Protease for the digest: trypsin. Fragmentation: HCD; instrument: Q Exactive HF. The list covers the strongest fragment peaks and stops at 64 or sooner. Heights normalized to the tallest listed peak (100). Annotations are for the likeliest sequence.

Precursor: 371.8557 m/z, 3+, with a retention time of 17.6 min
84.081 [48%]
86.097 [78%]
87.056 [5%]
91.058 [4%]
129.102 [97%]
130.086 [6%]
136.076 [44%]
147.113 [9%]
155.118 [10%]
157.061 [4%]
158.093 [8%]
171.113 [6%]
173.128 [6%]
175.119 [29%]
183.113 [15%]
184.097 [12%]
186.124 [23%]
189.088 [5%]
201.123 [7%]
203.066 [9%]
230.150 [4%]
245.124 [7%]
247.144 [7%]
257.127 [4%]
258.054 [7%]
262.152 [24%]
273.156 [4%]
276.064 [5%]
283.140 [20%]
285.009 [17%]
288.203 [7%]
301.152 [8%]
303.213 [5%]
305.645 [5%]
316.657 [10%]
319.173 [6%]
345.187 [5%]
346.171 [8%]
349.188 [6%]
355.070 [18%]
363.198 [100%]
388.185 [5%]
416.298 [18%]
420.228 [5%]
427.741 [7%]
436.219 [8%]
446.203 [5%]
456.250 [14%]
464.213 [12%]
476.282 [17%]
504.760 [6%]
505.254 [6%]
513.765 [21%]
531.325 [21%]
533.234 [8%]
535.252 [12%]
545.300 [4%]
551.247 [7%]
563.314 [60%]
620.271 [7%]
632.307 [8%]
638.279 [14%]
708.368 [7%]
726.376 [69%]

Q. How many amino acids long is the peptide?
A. 10 residues in total.

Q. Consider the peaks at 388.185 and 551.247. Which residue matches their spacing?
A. Here the gap is 163.062, a match for tyrosine (Y) with its residue mass of 163.063.

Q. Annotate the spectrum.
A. 84.08 = immonium K-NH3; 86.10 = immonium L/I; 136.08 = immonium Y; 158.09 = y1-NH3; 173.13 = int(SI-CO); 175.12 = y1; 183.11 = int(SI-H2O); 186.12 = int(GK); 189.09 = int(TS); 201.12 = int(SI); 203.07 = b2; 245.12 = y2-NH3; 262.15 = y2; 273.16 = y5-H2O 2+; 301.15 = int(N(deam)GK); 345.19 = y3-H2O; 346.17 = y3-NH3; 349.19 = int(GKY); 363.20 = y3; 388.19 = b4; 427.74 = y7 2+; 436.22 = int(GKYS); 456.25 = y8 2+; 464.21 = int(N(deam)GKY); 476.28 = y4; 504.76 = y9-H2O 2+; 505.25 = y9-NH3 2+; 513.77 = y9 2+; 533.23 = b5-H2O; 545.30 = y5-H2O; 551.25 = b5; 563.31 = y5; 620.27 = b6-H2O; 638.28 = b6; 708.37 = y6-H2O; 726.38 = y6

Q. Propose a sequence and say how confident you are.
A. SN(deam)GKYSITSR (99%)

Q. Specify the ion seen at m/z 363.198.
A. That peak, m/z 363.198, is y3: the last 3 residues (TSR), charge 1+.

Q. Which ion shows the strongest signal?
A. m/z 363.198 is assigned as y3, that is, the last 3 residues (TSR), charge 1+.

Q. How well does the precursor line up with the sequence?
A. Calc. m/z 371.8560, error -0.8 ppm.